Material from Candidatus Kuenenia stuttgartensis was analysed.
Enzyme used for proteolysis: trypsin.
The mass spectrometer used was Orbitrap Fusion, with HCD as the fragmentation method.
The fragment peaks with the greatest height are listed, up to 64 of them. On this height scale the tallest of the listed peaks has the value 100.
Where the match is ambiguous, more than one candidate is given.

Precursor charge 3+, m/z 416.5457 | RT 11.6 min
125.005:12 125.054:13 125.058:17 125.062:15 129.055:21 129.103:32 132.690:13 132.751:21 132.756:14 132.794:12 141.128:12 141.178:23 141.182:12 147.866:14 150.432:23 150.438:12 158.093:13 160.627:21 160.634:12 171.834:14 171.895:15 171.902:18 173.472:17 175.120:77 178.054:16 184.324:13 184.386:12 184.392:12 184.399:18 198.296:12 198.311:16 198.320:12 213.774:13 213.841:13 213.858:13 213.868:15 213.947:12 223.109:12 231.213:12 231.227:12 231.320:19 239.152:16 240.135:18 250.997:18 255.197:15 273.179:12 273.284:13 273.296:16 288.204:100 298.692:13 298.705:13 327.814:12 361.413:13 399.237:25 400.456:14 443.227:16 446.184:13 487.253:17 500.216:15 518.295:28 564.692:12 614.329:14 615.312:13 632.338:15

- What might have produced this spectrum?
  1) KQTEENTEIR (prob. 99%)

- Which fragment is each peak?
  158.093 y1-NH3
175.120 y1
239.152 b2-H2O
240.135 b2-NH3
288.204 y2
399.237 y3-H2O
487.253 b4
518.295 y4
614.329 y5-H2O
615.312 y5-NH3
632.338 y5

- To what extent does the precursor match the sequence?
  The theoretical value, m/z 416.5457, yields a relative error of -0.1 ppm.

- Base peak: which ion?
  What appears at m/z 288.204 is y2, namely the last 2 residues (IR), charge 1+.

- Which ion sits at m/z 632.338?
  m/z 632.338 is identified as y5, representing the last 5 residues (NTEIR), charge 1+.